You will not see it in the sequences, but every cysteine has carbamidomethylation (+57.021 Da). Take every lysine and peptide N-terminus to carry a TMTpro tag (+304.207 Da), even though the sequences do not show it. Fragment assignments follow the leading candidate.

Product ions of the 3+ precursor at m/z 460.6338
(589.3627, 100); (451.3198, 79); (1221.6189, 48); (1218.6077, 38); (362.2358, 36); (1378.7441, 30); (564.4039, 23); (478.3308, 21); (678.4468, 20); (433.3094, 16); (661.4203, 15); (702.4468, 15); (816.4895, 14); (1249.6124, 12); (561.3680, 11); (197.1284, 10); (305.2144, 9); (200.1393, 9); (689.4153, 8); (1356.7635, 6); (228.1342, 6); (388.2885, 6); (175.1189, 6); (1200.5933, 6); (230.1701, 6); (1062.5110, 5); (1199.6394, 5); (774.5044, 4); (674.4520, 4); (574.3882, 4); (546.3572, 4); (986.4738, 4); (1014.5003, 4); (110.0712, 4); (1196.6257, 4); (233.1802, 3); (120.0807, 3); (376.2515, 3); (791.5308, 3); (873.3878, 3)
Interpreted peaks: 451.32 -> y1 +K, 564.40 -> y2 +I, 678.45 -> y3 +N, 791.53 -> y4 +I, 362.24 -> b1 +G, 589.36 -> b3 +VQ, 702.45 -> b4 +I, 816.49 -> b5 +N, 661.42 -> y3-NH3, 774.50 -> y4-NH3, 433.31 -> a2, 561.37 -> a3, 674.45 -> a4, 200.14 -> internal-VQ-CO, 228.13 -> internal-VQ, 305.21 -> intact tag
Putative peptide: GVQINIK
Estimated probability: 0.99
Calculated mass: 1378.8793 Da
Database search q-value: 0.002
Source protein: Tyrosine-protein kinase Mer (Mertk, P57097)
Residues: 270-276
Measured neutral mass: 1378.880 Da

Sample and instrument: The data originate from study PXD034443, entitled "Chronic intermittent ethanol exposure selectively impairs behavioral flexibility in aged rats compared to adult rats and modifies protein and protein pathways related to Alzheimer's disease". Origin (species): Rattus norvegicus. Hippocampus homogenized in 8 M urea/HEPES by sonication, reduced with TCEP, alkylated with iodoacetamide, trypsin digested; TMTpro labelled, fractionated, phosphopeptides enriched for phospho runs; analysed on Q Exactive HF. The sample: material: hippocampus; time: aged (70 weeks old at start); tmt mix: ethanol gavage and water gavage rats; fraction: 14. The enzyme used for digestion was trypsin. Instrument of acquisition: Q Exactive HF.